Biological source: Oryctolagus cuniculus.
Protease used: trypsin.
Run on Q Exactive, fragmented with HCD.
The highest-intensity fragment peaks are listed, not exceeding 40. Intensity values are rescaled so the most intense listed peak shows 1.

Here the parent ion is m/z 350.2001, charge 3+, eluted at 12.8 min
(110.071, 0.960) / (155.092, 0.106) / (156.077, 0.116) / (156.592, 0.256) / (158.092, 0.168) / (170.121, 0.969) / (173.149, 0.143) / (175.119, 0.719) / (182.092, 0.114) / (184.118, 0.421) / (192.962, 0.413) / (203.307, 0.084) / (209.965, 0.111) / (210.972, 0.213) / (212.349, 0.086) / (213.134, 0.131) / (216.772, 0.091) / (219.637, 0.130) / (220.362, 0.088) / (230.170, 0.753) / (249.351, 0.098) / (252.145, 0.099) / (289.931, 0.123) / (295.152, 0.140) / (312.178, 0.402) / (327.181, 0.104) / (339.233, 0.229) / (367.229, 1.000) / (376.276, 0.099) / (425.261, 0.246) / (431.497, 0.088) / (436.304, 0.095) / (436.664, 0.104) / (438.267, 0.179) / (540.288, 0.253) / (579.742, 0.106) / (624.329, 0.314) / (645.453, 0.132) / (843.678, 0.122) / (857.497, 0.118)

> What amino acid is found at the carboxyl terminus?
That is arginine (R).

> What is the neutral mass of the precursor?
Computed: 1047.578 Da. Method: (m/z − 1.00728) × 3.

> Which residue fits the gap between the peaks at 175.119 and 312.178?
The interval measures 137.059 and matches histidine (H), residue mass 137.059.

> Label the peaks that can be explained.
175.119 y1 | 312.178 y2 | 156.592 y2++ | 425.261 y3 | 213.134 y3++ | 540.288 y4 | 367.229 b1 | 184.118 b1++ | 438.267 b2 | 219.637 b2++ | 624.329 b4 | 158.092 y1-NH3 | 295.152 y2-NH3 | 339.233 a1 | 110.071 immonium H | 230.170 tag ion

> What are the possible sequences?
(tmt)-HAADLHR [0.99]

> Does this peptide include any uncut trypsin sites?
It has none.

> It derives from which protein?
Oxidoreductase NAD-binding domain-containing protein 1 (OXNAD1, G1TAE0), residues 198 to 204.

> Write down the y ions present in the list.
y1, y2, y3 and y4.